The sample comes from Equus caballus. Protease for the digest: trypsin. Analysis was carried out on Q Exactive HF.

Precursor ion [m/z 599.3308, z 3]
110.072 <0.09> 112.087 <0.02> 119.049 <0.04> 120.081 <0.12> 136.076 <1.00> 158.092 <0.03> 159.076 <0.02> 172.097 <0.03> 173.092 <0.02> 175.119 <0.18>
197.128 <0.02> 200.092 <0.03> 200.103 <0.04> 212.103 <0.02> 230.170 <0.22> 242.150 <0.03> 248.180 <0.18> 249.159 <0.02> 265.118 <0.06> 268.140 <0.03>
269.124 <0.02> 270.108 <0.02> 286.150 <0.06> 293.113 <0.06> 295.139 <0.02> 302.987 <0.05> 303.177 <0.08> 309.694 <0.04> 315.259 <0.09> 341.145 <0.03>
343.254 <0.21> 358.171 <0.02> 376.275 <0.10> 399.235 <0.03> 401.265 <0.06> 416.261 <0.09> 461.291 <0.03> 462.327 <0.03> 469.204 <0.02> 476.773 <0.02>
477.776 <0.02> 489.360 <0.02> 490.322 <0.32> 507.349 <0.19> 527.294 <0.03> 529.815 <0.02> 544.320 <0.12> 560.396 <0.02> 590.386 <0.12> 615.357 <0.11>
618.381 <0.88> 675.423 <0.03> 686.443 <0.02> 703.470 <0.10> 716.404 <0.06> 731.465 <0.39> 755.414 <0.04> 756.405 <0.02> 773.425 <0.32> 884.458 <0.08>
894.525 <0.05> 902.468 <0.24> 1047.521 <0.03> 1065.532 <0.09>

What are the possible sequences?
[TMT6plex]-IFQIYEGTAQIQR 0.99

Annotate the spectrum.
imm(R-NH3) 112.087, imm(F) 120.081, imm(Y) 136.076, y1-NH3 158.092, internal-GT 159.076, internal-TA 173.092, y1 175.119, internal-AQ 200.103, intact tag 230.170, internal-QI 242.150, internal-YE-CO 265.118, y2-NH3 286.150, internal-YE 293.113, y2 303.177, a1 315.259, b1 343.254, internal-GTAQ 358.171, y3-NH3 399.235, y3 416.261, a2 462.327, b2 490.322, y4-NH3 527.294, y4 544.320, a3 590.386, y5 615.357, b3 618.381, a4 703.470, y6 716.404, b4 731.465, y7-H2O 755.414, y7-NH3 756.405, y7 773.425, y8-H2O 884.458, b5 894.525, y8 902.468, y9-H2O 1047.521, y9 1065.532

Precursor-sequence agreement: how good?
-7.0 ppm, based on a calculated m/z of 599.3350.

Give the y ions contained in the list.
y1, y2, y3, y4, y5, y6, y7, y8 and y9.

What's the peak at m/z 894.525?
The ion b5 accounts for m/z 894.525: the first 5 residues (IFQIY), charge 1+.

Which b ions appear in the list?
b1, b2, b3, b4 and b5.